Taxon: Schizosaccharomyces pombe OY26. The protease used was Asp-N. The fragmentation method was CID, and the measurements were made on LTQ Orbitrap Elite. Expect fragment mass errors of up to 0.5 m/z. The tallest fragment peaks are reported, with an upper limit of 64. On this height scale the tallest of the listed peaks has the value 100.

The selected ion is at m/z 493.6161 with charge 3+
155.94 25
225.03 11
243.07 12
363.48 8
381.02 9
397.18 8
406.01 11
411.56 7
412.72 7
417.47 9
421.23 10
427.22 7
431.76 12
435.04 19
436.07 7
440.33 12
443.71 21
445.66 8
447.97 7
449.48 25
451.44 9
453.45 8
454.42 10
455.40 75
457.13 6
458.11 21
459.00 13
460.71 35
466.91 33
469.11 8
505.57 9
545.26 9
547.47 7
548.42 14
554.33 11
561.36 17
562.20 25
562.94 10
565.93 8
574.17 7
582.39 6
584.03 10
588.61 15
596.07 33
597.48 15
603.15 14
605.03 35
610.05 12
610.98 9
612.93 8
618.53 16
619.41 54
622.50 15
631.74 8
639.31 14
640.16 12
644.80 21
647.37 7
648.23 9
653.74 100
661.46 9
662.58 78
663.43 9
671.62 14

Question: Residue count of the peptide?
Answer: Its length is 12 residues.

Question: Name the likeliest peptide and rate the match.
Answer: DRFRGKHIILSH
Certainty: 0.99

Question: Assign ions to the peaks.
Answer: y1+ = 155.94; y2+ = 243.07; b6++ = 381.02; b7++ = 449.48; y11+++ = 455.40; y4+ = 469.11; y5+ = 582.39; b11++ = 662.58

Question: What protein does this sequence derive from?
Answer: Putative alpha,alpha-trehalose-phosphate synthase [UDP-forming] 106 kDa subunit (SPAC2E11.16c, O14081), residues 451 to 462.

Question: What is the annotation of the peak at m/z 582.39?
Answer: Peak m/z 582.39 -> y5+: the last 5 residues (IILSH), charge 1+.

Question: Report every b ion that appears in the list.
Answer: b6, b7 and b11.